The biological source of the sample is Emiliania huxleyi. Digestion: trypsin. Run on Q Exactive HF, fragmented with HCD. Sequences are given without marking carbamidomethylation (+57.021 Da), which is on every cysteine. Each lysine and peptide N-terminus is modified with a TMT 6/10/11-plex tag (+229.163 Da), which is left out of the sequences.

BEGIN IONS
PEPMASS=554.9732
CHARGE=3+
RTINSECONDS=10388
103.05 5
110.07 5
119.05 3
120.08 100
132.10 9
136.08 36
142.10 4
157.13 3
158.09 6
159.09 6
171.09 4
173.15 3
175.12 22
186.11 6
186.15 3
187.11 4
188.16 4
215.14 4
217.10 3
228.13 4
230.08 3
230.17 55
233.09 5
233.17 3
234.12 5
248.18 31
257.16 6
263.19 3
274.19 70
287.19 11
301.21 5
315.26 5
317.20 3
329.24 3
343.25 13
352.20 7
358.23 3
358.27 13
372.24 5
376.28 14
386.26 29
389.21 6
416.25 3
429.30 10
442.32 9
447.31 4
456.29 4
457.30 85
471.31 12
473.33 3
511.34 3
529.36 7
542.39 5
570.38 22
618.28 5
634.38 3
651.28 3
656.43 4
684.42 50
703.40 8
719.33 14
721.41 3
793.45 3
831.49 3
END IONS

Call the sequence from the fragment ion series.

The uncharged mass of the precursor at m/z 554.9732 (3+) is 1661.898 Da.

y ladder, starting at 19.018 for water plus a proton, read from the C-terminus:
y1 175.12: +156.10 = R
y2 274.19: +99.07 = V
y3 389.21: +115.02 = D
y5 618.28: +229.07 = maybe D + N; order not shown
y6 719.33: +101.05 = T
MH+ minus the last y ion: 943.58 = a gap of unknown composition

b ions read from the N-terminal end; the starting point is a proton (1.007):
b1 287.19: +286.18 = G with the terminal +229.16
b2 386.26: +99.07 = V
b3 457.30: +71.04 = A
b4 570.38: +113.08 = L/I
b5 684.42: +114.04 = N
b6 831.49: +147.07 = F

Joining the ladders at b 831.49 and y 719.33: 113.09 = L/I

The steps fix GVALNFLT<gap 229.07>DVR, where a mass stands for residues that they leave open. I and L are not distinguished.

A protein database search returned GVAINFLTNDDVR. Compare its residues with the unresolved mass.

The gap of 229.07 is ND, calculated 229.070.
The whole peptide comes to 1661.894 Da, against 1661.898 measured.

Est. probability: 99%
Interpreted peaks: 120.08 F immonium, 158.09 y1-NH3, 175.12 y1, 215.14 int LT, 228.13 int IN, 230.08 int ND, 230.17 tag ion, 257.16 y2-NH3, 274.19 y2, 287.19 b1, 358.27 a2, 386.26 b2, 389.21 y3, 429.30 a3, 457.30 b3, 542.39 a4, 570.38 b4, 618.28 y5, 656.43 a5, 684.42 b5, 719.33 y6, 831.49 b6